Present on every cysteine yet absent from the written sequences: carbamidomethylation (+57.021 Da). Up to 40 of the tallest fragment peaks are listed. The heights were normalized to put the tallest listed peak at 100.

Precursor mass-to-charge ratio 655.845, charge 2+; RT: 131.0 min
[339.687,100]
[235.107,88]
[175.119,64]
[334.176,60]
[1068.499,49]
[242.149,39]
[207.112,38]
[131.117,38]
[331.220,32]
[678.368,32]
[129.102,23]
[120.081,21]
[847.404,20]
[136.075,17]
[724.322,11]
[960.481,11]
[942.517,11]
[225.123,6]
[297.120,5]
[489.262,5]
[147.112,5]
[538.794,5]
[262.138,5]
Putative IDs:
- AYVLADFAERR (0.99)
Formula: C59H91N17O17 | Calculated monoisotopic mass: 1309.6779 Da | Share of listed intensity explained: 72% | Bonds covered: 5 of 10 | From protein: Glycine--tRNA ligase beta subunit (glyS, Q88RR9) | Observed mass: 1309.675 Da | Residues whose order the peaks leave open: A1-Y2, L4-D6, F7-E9
Fragment assignments: {"imm. F": 120.08, "imm. Y": 136.08, "y1": 175.12, "a2": 207.11, "b2": 235.11, "y2": 331.22, "b3": 334.18, "y5(2+)": 339.69, "y8(2+)": 489.26, "y9(2+)": 538.79, "y5": 678.37, "y7-17": 847.40, "y8-17": 960.48}

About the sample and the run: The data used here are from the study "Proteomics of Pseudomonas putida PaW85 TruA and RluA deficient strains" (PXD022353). The sample was sourced from Pseudomonas putida KT2440. Recorded for this sample: strain: PaW85 (KT2440 isogenic); material: whole cells; genotype: rluA deletion; medium: M9 glucose + casamino acids; time: mid-log phase. Protein digestion was performed with trypsin. The mass spectrometer was LTQ Orbitrap XL.